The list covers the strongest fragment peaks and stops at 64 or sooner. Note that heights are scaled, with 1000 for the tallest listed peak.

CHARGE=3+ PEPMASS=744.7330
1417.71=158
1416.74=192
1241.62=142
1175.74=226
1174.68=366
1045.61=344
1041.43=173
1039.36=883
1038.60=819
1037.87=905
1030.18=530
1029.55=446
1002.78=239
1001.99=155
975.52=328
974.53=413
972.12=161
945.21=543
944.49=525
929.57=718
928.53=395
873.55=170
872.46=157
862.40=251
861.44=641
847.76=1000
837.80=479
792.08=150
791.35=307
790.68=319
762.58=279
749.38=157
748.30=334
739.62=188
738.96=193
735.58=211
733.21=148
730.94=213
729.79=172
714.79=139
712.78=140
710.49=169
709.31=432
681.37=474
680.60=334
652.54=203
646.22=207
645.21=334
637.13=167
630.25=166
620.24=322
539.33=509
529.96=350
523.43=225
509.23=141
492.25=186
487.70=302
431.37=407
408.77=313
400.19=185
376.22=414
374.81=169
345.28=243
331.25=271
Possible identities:
1. (+229.16)-DFQQLLAELEQEVERR [secure]
Mods: a TMT 6/10/11-plex tag on the N-terminus
Formula: C94[13C]4H159N26[15N]O32
Precursor error: +1.0 ppm
Bonds covered: 12 of 15
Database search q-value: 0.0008
Source protein: 2-oxoglutarate and iron-dependent oxygenase domain-containing protein 2 (OGFOD2, Q6N063)
Protein positions: 56-71
Species: Homo sapiens
Order taken from the database: L9-E10, Q11-E12, V13-E14
Annotated peaks: 331.25 = y2, 408.77 = y6²⁺, 529.96 = y8²⁺, 944.49 = y15²⁺, 345.28 = b1, 492.25 = b2, 620.24 = b3, 748.30 = b4, 374.81 = b4²⁺, 861.44 = b5, 974.53 = b6, 1045.61 = b7, 523.43 = b7²⁺, 1174.68 = b8, 1416.74 = b10, 709.31 = b10²⁺, 837.80 = b12²⁺, 1029.55 = b15²⁺, 1241.62 = y10-NH3, 630.25 = y15³⁺ or y10²⁺, 738.96 = prec-H2O³⁺, 749.38 = b4+i, 862.40 = b5+i, 975.52 = b6+i, 1175.74 = b8+i, 1417.71 = b10+i

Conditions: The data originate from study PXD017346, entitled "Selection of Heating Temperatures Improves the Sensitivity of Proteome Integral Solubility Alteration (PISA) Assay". Origin (species): Homo sapiens. The sample: material: cell line lysate. Protein digestion was performed with trypsin. MS instrument: Orbitrap Fusion | fragmentation: CID. Fragment masses are of low resolution, good to about 0.5 m/z.